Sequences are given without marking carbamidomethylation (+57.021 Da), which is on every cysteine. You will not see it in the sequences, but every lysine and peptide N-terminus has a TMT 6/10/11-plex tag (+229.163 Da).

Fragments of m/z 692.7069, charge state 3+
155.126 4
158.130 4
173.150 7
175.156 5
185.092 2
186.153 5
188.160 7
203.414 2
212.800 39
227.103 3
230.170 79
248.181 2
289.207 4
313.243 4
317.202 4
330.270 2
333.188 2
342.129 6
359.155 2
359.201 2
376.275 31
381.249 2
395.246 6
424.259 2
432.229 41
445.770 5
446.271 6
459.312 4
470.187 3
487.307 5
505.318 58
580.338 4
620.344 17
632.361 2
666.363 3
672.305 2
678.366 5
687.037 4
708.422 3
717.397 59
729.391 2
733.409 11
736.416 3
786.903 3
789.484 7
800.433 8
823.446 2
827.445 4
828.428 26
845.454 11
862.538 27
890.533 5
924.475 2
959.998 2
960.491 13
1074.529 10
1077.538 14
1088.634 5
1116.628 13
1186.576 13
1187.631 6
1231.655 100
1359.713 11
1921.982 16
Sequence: no confident match

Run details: Digestion was done with trypsin. The data come from Q Exactive HF. Note that fragments of known charge are reported as if singly charged.